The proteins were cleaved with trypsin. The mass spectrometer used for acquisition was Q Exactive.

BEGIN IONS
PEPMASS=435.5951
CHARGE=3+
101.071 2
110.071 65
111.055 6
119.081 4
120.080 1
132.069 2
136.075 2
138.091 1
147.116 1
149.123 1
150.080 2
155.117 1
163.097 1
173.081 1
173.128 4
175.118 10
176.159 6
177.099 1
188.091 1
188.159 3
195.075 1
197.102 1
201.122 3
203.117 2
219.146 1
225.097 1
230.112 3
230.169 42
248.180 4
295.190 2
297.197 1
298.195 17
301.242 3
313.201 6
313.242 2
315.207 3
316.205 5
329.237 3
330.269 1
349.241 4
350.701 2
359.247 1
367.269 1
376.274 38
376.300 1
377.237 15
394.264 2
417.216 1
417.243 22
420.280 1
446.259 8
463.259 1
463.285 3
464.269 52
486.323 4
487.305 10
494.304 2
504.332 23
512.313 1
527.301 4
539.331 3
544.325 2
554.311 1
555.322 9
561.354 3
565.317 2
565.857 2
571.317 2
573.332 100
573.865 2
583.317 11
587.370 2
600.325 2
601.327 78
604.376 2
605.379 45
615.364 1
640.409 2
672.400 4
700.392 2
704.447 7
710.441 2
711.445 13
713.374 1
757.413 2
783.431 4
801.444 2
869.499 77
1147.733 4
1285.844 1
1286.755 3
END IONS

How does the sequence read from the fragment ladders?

The precursor ion (m/z 435.5951, charge 3+) has a neutral mass of 1303.763 Da.

For the y series, read from the C-terminus and start from water plus a proton (19.018):
y1 376.274: +357.256 = K(+229.16)
y2 504.332: +128.058 = Q
y3 605.379: +101.047 = T
y4 704.447: +99.068 = V
From the last y ion to the whole peptide (MH+): 600.32 = an open gap

Beginning at a proton (1.007), read the b ions from the N-terminus:
b1 377.237: +376.230 = F with the terminal +229.16
b2 464.269: +87.032 = S
b3 601.327: +137.058 = H
b4 700.392: +99.065 = V
b5 801.444: +101.052 = T
Spacing between the final b ion and MH+ minus water: 485.32 = perhaps K(+229.16) + Q (order unknown)

Result: (+229.16)-FSHVTQK(+229.16), 1303.765 Da (calculated).

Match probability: 99%
Explained peaks: 573.332 [a3], 601.327 [b3], 110.071 [Imm-H], 464.269 [b2], 605.379 [y3], 230.169 [whole tag], 376.274 [y1], 504.332 [y2], 377.237 [b1], 583.317 [b3-H2O], 487.305 [y2-NH3], 446.259 [b2-H2O], 704.447 [y4], 173.128 [int. VT-CO], 486.323 [y2-H2O], 783.431 [b5-H2O], 672.400 [a4], 349.241 [a1], 201.122 [int. VT], 230.112 [int. TQ], 101.071 [Imm-Q], 350.701 [b4²⁺], 587.370 [y3-H2O], 801.444 [b5], 700.392 [b4], 225.097 [int. SH], 197.102 [int. SH-CO], 120.080 [Imm-F], 359.247 [y1-NH3]